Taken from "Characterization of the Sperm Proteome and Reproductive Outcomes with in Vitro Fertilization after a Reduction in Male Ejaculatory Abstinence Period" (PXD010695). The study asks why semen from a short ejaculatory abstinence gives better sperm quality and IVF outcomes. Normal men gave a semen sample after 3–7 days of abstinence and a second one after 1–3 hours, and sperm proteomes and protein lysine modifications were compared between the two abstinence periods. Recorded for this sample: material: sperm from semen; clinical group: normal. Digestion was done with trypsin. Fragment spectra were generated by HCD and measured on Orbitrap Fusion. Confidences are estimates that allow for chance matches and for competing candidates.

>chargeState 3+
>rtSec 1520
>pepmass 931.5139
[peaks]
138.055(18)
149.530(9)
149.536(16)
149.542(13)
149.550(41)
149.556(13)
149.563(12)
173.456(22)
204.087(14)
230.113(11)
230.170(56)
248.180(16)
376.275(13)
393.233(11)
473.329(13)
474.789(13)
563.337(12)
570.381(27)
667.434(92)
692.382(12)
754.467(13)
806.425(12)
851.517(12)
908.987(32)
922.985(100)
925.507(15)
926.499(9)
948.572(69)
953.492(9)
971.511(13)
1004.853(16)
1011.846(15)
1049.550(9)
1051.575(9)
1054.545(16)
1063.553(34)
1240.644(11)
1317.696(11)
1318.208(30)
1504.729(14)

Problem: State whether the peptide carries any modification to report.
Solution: Yes. Modification(s): a TMT 6/10/11-plex tag on the N-terminus, carbamidomethylation on C11, a TMT 6/10/11-plex tag on K12 and a TMT 6/10/11-plex tag on K19.

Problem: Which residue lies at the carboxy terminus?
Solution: Lysine [K].

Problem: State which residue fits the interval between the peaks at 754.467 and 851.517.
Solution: Peak-to-peak difference 97.050; matches proline (P), residue mass 97.053.

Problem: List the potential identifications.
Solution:
#1 (tmt)-YGIENFTSVSC(cam)K(tmt)PPSPPPK(tmt) | 99%

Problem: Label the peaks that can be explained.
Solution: y1 = 376.275, y2 = 473.329, y3 = 570.381, y4 = 667.434, y5 = 754.467, y6 = 851.517, y7 = 948.572, y7++ = 474.789, b1 = 393.233, b3 = 563.337, b4 = 692.382, b5 = 806.425, b6 = 953.492, b7 = 1054.545, b9 = 1240.644, b12++ = 922.985, b13++ = 971.511, b15++ = 1063.553, precursor-H2O+++ = 925.507, intact tag = 230.170

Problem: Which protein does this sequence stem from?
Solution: EF-hand domain-containing family member C2 (EFHC2, Q5JST6), residues 368 to 386.

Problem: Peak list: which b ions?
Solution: b1, b3, b4, b5, b6, b7, b9, b12, b13 and b15.

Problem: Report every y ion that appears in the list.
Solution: y1, y2, y3, y4, y5, y6 and y7.

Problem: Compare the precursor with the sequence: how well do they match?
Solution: m/z (calc) = 931.5135; error = +0.4 ppm.